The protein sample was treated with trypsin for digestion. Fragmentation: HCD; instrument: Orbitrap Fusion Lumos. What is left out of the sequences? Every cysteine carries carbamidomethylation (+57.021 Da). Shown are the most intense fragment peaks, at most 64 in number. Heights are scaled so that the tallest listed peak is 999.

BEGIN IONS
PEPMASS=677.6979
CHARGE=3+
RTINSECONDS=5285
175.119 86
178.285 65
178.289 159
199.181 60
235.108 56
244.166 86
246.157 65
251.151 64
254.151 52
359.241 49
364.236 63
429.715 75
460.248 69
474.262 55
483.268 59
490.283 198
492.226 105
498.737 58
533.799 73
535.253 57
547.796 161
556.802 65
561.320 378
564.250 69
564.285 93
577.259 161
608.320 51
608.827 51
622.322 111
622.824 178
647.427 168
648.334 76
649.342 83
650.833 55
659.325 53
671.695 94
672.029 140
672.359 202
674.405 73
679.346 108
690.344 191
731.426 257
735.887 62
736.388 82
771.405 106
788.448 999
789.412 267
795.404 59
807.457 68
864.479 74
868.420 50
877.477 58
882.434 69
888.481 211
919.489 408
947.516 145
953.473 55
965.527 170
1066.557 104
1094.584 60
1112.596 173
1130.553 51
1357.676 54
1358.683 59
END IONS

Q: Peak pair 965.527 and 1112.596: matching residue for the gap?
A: The two peaks differ by 147.069; this matches phenylalanine (F), residue mass 147.068.

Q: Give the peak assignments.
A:
| m/z | ion |
|---|---|
| 175.119 | y1 |
| 246.157 | y2 |
| 359.241 | y3 |
| 490.283 | y4 |
| 561.320 | y5 |
| 674.405 | y6 |
| 731.426 | y7 |
| 788.448 | y8 |
| 919.489 | y9 |
| 460.248 | y9++ |
| 1066.557 | y10 |
| 251.151 | b2 |
| 364.236 | b3 |
| 647.427 | b6 |
| 807.457 | b7 |
| 864.479 | b8 |
| 965.527 | b9 |
| 483.268 | b9++ |
| 1112.596 | b10 |
| 556.802 | b10++ |
| 622.322 | b11++ |
| 650.833 | b12++ |
| 1357.676 | b13 |
| 679.346 | b13++ |
| 735.887 | b14++ |
| 771.405 | b15++ |
| 947.516 | b9-H2O |
| 474.262 | b9-H2O++ |
| 1094.584 | b10-H2O |
| 547.796 | b10-H2O++ |
| 671.695 | p-H2O+++ |
| 672.029 | p-H2O+++ isotope |
| 672.359 | p-H2O+++ 2nd isotope |
| 736.388 | b14++ isotope |
| 1358.683 | b13 isotope |

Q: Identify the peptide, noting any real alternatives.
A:
* IHILGICGTFMGGLAMLAR - firm